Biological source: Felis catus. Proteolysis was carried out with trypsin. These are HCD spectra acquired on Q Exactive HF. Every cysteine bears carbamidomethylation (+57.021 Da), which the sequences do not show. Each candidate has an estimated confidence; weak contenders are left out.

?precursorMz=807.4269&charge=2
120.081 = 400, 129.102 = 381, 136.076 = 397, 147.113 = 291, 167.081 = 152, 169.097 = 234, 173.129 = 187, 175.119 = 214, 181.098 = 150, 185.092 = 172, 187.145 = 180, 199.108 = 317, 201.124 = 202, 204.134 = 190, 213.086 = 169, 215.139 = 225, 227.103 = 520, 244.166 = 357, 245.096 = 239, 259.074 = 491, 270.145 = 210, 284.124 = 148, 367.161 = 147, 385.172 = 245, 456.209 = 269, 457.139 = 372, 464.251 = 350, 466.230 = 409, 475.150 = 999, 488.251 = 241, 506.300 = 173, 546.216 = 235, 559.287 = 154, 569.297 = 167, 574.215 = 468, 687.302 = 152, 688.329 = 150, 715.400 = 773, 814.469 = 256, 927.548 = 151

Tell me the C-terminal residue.
Lysine, i.e. K.

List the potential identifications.
- [-17.0265]-QM[+15.9949]TDVLLVPATDALK: 0.99

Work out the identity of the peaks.
147.11 = y1 | 715.40 = y7 | 814.47 = y8 | 927.55 = y9 | 259.07 = b2 | 475.15 = b4 | 574.22 = b5 | 687.30 = b6 | 129.10 = y1-H2O | 457.14 = b4-H2O | 270.15 = int(PAT) | 385.17 = int(PATD) | 456.21 = int(PATDA) | 569.30 = int(PATDAL)

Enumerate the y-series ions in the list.
y1, y7, y8 and y9.

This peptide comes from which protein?
Nuclear pore complex protein Nup93 (NUP93, A0ABI7W4L6), residues 229 to 243.

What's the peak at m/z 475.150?
m/z 475.150 is identified as b4, representing the first 4 residues (QMTD), charge 1+.